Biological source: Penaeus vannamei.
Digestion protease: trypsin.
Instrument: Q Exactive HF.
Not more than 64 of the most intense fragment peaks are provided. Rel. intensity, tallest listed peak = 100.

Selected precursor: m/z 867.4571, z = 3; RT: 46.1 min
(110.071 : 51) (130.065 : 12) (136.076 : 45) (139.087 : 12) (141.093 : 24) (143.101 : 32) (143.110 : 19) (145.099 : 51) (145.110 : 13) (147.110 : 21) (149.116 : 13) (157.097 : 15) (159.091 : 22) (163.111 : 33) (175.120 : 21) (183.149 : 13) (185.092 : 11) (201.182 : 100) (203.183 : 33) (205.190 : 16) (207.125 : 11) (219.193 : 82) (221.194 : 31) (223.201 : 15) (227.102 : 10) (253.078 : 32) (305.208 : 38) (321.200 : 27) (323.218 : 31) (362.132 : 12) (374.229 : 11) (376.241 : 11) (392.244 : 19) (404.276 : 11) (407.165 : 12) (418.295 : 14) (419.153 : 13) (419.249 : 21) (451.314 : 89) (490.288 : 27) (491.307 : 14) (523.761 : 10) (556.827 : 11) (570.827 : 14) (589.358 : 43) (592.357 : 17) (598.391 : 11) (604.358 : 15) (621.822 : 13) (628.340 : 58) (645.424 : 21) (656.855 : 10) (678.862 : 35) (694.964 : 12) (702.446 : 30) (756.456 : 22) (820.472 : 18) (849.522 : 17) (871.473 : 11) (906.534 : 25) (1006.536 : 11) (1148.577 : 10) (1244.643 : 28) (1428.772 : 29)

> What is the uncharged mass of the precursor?
2599.349 Da. Working: subtract the proton mass 1.00728 from the m/z, then multiply by 3.

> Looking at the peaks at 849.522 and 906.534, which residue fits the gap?
The match is glycine (G): gap 57.012, residue mass 57.021.

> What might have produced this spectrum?
[iTRAQ8plex]-NAVIFGPHDTPFEDGTFK[iTRAQ8plex] [99%]

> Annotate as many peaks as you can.
- 451.314: y1
- 628.340: b9(2+)
- 110.071: immonium H
- 589.358: b3
- 678.862: b10(2+)
- 702.446: b4
- 1244.643: y8
- 490.288: b2
- 906.534: b6
- 756.456: y4
- 419.249: b1
- 849.522: b5
- 570.827: b8(2+)
- 407.165: internal GPHD
- 871.473: y5
- 598.391: y2